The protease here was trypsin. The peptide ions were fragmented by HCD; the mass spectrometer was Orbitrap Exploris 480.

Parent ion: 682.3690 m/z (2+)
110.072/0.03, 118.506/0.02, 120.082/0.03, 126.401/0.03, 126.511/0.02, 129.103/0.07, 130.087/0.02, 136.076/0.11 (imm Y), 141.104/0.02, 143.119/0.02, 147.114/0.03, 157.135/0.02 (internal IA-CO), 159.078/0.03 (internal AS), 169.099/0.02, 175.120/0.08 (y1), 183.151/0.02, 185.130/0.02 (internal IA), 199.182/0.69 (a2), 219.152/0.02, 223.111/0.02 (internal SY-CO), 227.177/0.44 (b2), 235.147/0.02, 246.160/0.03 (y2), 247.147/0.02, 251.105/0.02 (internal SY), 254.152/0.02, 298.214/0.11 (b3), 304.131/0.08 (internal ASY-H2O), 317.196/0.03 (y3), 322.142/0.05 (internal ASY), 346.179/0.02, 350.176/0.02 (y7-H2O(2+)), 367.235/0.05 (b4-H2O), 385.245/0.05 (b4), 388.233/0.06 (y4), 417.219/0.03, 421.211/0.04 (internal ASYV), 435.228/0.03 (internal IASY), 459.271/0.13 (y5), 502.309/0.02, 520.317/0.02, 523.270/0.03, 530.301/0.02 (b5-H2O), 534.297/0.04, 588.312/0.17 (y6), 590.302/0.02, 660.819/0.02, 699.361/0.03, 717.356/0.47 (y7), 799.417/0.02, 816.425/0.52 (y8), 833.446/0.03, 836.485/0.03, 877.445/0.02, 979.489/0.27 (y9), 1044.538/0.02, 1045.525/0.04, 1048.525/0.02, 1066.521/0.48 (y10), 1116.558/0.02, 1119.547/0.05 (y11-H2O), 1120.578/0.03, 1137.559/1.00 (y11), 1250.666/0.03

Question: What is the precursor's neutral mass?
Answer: 1362.723 Da = 2 × (m/z − 1.00728).

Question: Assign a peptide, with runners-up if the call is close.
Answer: LIASYVEEAAAAR - 0.99